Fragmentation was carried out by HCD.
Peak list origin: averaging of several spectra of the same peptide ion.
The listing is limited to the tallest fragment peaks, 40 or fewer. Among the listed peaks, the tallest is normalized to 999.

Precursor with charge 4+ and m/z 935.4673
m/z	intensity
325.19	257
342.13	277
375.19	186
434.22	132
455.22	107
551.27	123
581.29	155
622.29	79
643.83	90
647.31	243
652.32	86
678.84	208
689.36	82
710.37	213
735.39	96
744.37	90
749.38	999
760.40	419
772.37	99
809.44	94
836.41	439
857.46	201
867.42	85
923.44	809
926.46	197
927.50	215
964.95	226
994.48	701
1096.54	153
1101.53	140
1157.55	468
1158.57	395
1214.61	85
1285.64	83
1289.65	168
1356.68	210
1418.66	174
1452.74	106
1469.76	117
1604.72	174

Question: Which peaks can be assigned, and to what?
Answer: 434.22 = y3, 581.29 = y4, 652.32 = y5, 749.38 = y6, 375.19 = y6++, 836.41 = y7, 923.44 = y8, 994.48 = y9, 1157.55 = y10, 1418.66 = y13, 1604.72 = y15, 964.95 = y18++, 689.36 = b6, 760.40 = b7, 857.46 = b8, 1101.53 = b10, 551.27 = b10++, 1214.61 = b11, 1285.64 = b12, 1356.68 = b13, 678.84 = b13++, 1469.76 = b14, 735.39 = b14++, 1452.74 = b14-NH3, 325.19 = int(PVQ), 342.13 = int(PED), 455.22 = int(PEDI)

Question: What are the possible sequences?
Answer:
  IFKNDAAPEDIAAIVIEPVQGEGGFYASSPAFMQR	very high

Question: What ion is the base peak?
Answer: Assignment for m/z 749.38: y6, i.e. the last 6 residues (PAFMQR), charge 1+.

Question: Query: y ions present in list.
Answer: y3, y4, y5, y6, y7, y8, y9, y10, y13, y15 and y18.

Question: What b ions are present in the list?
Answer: b6, b7, b8, b10, b11, b12, b13 and b14.